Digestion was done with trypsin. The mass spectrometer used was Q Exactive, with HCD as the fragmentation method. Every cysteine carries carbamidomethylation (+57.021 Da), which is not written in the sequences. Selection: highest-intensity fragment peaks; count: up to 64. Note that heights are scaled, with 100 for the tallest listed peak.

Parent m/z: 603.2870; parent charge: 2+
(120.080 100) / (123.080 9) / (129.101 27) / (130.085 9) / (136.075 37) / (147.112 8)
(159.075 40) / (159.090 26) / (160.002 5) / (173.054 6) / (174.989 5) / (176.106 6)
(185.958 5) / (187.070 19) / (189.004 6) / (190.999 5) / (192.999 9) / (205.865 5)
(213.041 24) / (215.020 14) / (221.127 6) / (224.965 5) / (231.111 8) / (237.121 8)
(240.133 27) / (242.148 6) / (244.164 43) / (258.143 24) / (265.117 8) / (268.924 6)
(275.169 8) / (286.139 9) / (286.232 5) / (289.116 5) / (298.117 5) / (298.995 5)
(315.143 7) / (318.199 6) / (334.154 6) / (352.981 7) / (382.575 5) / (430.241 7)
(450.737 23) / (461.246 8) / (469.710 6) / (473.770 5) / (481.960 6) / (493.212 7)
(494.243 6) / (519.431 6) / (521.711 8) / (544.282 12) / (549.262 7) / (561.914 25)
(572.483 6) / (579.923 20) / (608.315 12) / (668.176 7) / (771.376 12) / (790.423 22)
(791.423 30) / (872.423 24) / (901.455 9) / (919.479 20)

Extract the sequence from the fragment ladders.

The precursor at m/z 603.2870, charge 2+, has a neutral mass of 1204.559 Da.

Starting from water plus a proton (19.018), the y series reads from the C-terminus:
y1 147.112: +128.094 = K
y2 275.169: +128.057 = Q
y3 461.246: +186.077 = W
y4 608.315: +147.069 = F
y5 771.376: +163.061 = Y
y6 872.423: +101.047 = T
From: last y ion; to: whole peptide (MH+); difference: 333.14 = a gap (could be F + W, in either order)

So far the sequence reads <gap 333.14>TYFWQK, with masses in place of the unread parts.

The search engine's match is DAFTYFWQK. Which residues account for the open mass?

333.14 Da is DAF, whose residues add up to 333.132.
Peptide mass: 1204.555 Da (calculated).

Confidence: 0.99
Peak assignments:
mz,ion
147.11,y1 +K
275.17,y2 +Q
461.25,y3 +W
608.32,y4 +F
771.38,y5 +Y
872.42,y6 +T
187.07,b2 +DA
129.10,y1-H2O
130.09,y1-NH3
258.14,y2-NH3
159.08,a2
120.08,Imm-F
136.08,Imm-Y
159.09,Imm-W